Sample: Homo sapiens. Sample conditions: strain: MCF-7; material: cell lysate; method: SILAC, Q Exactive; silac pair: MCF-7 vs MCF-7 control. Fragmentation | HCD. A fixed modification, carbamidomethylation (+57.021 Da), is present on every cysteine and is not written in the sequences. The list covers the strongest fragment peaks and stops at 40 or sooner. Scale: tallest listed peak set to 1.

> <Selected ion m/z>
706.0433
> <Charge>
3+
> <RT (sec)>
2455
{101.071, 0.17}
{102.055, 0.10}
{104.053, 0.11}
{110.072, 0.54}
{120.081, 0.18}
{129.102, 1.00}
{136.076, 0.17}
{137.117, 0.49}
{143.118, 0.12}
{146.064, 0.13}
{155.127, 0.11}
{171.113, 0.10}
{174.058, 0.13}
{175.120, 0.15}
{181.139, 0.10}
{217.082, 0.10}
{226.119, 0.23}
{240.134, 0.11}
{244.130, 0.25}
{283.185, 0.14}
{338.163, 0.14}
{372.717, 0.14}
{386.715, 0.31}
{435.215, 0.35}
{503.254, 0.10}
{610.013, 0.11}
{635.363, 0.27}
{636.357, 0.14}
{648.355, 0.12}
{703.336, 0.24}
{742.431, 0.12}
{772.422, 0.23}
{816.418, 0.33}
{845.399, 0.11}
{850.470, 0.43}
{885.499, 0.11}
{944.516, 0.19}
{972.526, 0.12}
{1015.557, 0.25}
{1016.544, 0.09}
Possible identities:
1. (ac)-MDKSELVQKAKLAEQAER, 0.99
Modified residues: acetylation on the N-terminus | Formula: C89H154N26O31S | Precursor mass error: +4.1 ppm | Backbone bonds with an ion: 11 of 17 | Protein match: 14-3-3 protein beta/alpha (YWHAB, P31946) | Position in protein: 3-20 | Species: Homo sapiens | Precursor neutral mass: 2115.108 Da | Residues whose order the peaks leave open: S4-E5, L6-V7, Q8-K9, A13-E14, Q15-E17
Matched peaks: 175.12 [y1], 503.25 [y4], 703.34 [y6], 816.42 [y7], 944.52 [y8], 1015.56 [y9], 636.36 [y11(2+)], 742.43 [y13(2+)], 850.47 [y15(2+)], 610.01 [y16(3+)], 648.36 [y17(3+)], 174.06 [b1], 845.40 [b7], 146.06 [a1], 101.07 [imm Q], 102.06 [imm E], 104.05 [imm M]